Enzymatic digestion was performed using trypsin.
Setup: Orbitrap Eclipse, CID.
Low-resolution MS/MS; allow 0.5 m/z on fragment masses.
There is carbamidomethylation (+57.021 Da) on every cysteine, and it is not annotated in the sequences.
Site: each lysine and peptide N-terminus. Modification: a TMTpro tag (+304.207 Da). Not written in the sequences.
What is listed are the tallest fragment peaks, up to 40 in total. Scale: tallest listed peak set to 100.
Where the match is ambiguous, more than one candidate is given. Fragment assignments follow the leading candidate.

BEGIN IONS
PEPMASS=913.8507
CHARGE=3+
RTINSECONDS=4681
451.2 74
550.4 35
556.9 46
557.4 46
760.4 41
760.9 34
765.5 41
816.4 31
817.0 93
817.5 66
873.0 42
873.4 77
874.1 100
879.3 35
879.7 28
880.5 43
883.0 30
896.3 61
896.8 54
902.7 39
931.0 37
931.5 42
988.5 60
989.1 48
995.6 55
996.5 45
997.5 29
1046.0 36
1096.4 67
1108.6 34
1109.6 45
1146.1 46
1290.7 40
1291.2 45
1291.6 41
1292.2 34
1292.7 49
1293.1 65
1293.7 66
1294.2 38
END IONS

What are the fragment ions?
451.2 is y1; 550.4 is y2; 556.9 is b4++; 760.4 is b8++; 765.5 is y4; 817.0 is b9++; 873.4 is b10++; 880.5 is y5; 931.0 is b11++; 995.6 is y6; 996.5 is y6 M+1; 1108.6 is y7

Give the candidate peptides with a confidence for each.
KYPDTTFGIIDDNTVK
Confidence: 99%

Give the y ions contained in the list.
y1, y2, y4, y5, y6 and y7.

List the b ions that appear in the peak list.
b4, b8, b9, b10 and b11.

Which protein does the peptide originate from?
Nucleoside ABC transporter, periplasmic nucleoside-binding protein (KY5_5017, A0A291QF21), residues 131 to 146.

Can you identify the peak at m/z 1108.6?
m/z 1108.6 corresponds to y7, i.e. the last 7 residues (IDDNTVK), charge 1+.